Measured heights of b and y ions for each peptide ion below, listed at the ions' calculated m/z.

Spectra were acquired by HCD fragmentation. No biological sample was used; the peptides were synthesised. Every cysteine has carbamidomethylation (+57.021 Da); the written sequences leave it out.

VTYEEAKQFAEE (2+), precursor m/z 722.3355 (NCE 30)
148.06 100 y1+
201.12 45 b2+
277.10 21 y2+
348.14 6 y3+
493.23 6 b4+
495.21 5 y4+
622.27 10 b5+
623.27 11 y5+
693.31 10 b6+
751.36 20 y6+
821.40 5 b7+
822.40 23 y7+
949.46 17 b8+
951.44 29 y8+
1080.48 22 y9+
1096.53 20 b9+
1167.57 14 b10+
1243.55 20 y10+

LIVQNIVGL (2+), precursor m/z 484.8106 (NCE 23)
132.10 56 y1+
189.12 100 y2+
227.18 11 b2+
288.19 16 y3+
454.30 7 b4+
568.35 23 b5+
681.43 52 b6+
780.50 47 b7+
837.52 20 b8+

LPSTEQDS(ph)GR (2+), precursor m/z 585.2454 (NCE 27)
175.12 3 y1+
211.14 12 b2+
232.14 10 y2+
298.18 5 b3+
399.14 5 y3+
399.22 2 b4+
436.66 1 y7++
514.17 3 y4+
528.27 6 b5+
528.70 100 y9++
642.22 2 y5+
656.33 2 b6+
872.31 9 y7+
959.35 28 y8+
1056.40 7 y9+

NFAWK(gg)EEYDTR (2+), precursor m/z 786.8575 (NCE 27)
175.12 10 y1+
262.12 75 b2+
276.17 80 y2+
333.16 76 b3+
391.19 17 y3+
519.24 13 b4+
554.26 20 y4+
620.78 54 y8++
656.30 45 y9++
683.30 35 y5+
729.84 48 y10++
761.37 9 b5+
812.34 91 y6+
1054.48 100 y7+
1182.52 6 b8+
1240.56 99 y8+
1311.60 69 y9+

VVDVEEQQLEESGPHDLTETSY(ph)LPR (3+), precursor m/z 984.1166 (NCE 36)
175.12 11 y1+
199.14 39 b2+
272.17 33 y2+
314.17 100 b3+
358.16 5 y5++
385.26 19 y3+
413.24 5 b4+
542.28 3 b5+
628.29 14 y4+
671.32 4 b6+
706.32 7 y11++
715.32 22 y5+
754.84 11 y12++
783.35 8 y13++
799.38 3 b7+
816.37 32 y6+
826.87 18 y14++
891.39 9 y15++
945.41 13 y7+
955.91 12 y16++
1012.45 18 y17++
1046.46 38 y8+
1159.54 34 y9+
1274.57 31 y10+
1376.60 3 y23++
1508.68 10 y12+
1565.70 7 y13+
1652.73 4 y14+

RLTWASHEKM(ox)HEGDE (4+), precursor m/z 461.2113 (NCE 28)
148.06 16 y1+
263.09 2 y2+
270.19 10 b2+
279.16 3 b4++
371.24 20 b3+
426.73 2 b7++
465.23 2 b11+++
491.20 2 y12+++
508.25 5 b12+++
527.25 7 b13+++
557.32 8 b4+
564.22 4 y9++
565.59 100 b14+++
607.74 12 y10++
628.36 4 b5+
643.26 14 y11++
697.34 2 b11++
715.39 3 b6+
736.30 3 y12++